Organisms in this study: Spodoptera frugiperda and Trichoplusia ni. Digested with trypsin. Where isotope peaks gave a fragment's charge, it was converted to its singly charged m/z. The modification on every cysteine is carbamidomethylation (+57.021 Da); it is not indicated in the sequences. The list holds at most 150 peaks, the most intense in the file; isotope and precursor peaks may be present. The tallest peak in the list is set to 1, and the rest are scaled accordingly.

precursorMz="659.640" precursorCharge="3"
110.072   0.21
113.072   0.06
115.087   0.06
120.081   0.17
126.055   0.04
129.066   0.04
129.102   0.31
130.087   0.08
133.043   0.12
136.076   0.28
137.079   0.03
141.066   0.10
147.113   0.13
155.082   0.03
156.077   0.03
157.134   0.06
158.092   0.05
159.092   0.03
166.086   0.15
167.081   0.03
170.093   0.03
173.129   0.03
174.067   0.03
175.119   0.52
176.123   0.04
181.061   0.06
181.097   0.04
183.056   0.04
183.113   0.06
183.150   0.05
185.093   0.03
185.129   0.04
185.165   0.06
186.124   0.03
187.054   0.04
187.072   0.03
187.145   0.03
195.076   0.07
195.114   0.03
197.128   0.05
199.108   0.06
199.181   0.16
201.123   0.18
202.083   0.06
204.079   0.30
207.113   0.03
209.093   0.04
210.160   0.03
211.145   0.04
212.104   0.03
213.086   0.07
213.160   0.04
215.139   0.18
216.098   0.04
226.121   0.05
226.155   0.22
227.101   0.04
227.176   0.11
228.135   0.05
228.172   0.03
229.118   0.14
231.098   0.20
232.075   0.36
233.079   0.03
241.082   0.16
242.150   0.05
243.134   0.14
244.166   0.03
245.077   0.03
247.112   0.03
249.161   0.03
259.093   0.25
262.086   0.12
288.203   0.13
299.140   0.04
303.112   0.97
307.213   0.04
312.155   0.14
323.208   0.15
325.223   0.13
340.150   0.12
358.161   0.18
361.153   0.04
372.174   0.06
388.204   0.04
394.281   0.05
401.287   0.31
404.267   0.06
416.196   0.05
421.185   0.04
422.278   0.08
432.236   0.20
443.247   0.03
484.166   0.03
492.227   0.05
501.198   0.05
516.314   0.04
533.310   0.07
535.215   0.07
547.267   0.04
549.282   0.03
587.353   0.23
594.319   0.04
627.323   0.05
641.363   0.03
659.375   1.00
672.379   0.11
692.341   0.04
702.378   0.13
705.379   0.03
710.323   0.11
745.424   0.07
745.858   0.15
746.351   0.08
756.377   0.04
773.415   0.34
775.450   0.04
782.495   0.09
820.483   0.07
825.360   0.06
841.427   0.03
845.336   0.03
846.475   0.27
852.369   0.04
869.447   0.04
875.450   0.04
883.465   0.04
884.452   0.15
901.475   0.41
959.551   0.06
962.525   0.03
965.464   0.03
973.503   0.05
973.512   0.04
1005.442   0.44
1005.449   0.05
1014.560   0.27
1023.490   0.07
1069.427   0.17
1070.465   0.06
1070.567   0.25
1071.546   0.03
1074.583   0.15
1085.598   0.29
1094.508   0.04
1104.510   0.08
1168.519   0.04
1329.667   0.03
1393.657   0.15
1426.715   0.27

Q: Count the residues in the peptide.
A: 16 residues long.

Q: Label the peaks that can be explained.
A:
m/z 175.119: y1
m/z 432.236: y3
m/z 547.267: y4
m/z 710.323: y5
m/z 825.360: y6
m/z 1168.519: y9
m/z 1393.657: y11
m/z 745.858: y12^2
m/z 259.093: b2
m/z 358.161: b3
m/z 158.092: y1-NH3
m/z 1005.442: y8-CH4SO
m/z 1104.510: y9-CH4SO
m/z 1329.667: y11-CH4SO
m/z 1426.715: y12-CH4SO
m/z 241.082: b2-H2O
m/z 340.150: b3-H2O
m/z 231.098: a2
m/z 136.076: imm(Y)
m/z 159.092: imm(W)
m/z 137.079: imm(Y) 13C
m/z 176.123: y1 13C

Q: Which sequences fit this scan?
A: EEVEPPKVPM(ox)DYDWAR, 99%

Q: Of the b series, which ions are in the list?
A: b2 and b3.

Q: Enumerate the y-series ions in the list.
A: y1, y3, y4, y5, y6, y9, y11 and y12.

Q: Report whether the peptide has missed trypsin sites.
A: 1 left uncut: after K7.